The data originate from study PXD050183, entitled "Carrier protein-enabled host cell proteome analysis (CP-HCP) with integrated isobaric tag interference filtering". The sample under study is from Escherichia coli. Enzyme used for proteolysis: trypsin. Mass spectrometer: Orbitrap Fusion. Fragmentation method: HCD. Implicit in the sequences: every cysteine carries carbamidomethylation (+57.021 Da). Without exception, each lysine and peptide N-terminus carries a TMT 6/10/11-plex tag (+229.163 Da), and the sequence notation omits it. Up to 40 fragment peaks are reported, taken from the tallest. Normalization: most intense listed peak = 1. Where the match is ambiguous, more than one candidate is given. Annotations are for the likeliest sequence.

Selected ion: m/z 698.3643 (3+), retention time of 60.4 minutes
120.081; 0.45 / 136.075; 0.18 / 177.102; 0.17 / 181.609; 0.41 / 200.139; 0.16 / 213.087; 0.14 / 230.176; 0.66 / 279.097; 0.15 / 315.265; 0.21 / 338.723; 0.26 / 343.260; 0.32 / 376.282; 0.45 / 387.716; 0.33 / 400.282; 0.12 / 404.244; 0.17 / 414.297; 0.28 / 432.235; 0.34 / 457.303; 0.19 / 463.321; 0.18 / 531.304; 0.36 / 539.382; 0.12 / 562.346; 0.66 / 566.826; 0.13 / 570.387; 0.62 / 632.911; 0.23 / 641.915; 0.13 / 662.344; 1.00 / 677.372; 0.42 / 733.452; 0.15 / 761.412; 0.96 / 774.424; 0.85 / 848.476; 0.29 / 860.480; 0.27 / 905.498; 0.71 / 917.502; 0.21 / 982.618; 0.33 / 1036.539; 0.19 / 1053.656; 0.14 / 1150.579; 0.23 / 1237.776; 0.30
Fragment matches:
  376.282 y1
  562.346 y3
  677.372 y4
  774.424 y5
  387.716 y5²⁺
  432.235 b2
  531.304 b3
  662.344 b4
  761.412 b5
  860.480 b6
  917.502 b7
  213.087 int(PD)
  120.081 imm(F)
Candidate peptides:
  SDVMVVGFDGT[-18.0106]PDGEK, 45%
  SDVMVVGFD[-18.0106]GTPDGEK, 40%
Protein match: Ribose import binding protein RbsB (rbsB, P02925) | Position in protein: 232-247 | Organism: Escherichia coli | Neutral mass: 2092.071 Da